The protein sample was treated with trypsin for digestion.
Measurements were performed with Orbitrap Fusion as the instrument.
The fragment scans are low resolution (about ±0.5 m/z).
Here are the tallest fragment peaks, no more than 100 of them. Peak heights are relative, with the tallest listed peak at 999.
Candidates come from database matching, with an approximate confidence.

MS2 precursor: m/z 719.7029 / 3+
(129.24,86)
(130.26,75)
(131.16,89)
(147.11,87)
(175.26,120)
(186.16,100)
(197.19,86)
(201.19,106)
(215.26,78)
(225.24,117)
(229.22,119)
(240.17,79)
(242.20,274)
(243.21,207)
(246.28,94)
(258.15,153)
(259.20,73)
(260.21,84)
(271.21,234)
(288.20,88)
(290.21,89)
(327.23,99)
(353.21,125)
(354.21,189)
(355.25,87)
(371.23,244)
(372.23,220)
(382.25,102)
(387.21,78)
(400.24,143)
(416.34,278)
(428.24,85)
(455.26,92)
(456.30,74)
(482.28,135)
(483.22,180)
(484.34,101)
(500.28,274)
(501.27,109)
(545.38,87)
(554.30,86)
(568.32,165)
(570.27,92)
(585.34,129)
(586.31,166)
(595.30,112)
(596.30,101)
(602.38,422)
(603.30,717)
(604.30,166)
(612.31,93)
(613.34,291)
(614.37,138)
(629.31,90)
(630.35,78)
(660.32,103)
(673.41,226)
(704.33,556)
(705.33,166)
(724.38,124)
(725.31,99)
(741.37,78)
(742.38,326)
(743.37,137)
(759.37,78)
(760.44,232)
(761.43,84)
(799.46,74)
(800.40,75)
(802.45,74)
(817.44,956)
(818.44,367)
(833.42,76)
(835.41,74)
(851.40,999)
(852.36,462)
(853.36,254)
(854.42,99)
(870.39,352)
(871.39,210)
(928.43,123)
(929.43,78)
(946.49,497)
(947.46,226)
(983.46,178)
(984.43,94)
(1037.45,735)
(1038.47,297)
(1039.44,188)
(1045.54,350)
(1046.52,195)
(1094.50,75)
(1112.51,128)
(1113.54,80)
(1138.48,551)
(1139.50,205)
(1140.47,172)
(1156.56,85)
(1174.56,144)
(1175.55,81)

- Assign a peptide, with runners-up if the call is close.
  LQEELEQLEVEGSAGEGLVK (almost certain, 99%)

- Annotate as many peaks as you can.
  y9 817.44
y10 946.49
y6 602.38
y9+i 818.44
b7 870.39
y11 1045.54
b6 742.38
b5 613.34
y4 416.34
b2 242.20
b4 500.28
b3 371.23
y8 760.44
y10+i 947.46
y7 673.41
y11+i 1046.52
b3-NH3 354.21
b4-NH3 483.22
b8 983.46
y12 1174.56
b5+i 614.37
b4-H2O 482.28
y6-NH3 or a5 585.34
b9 1112.51
b3-H2O 353.21
b6-H2O 724.38
y2-NH3 229.22
b5-H2O 595.30
b4+i 501.27
b8+i 984.43
y2 246.28
y5 545.38
y1 147.11
y8+i 761.43
y12+i 1175.55
b9+i 1113.54
b9-H2O 1094.50
y9-NH3 800.40
y9-H2O 799.46

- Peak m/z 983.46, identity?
  The signal at m/z 983.46 is annotated b8: the first 8 residues (LQEELEQL), charge 1+.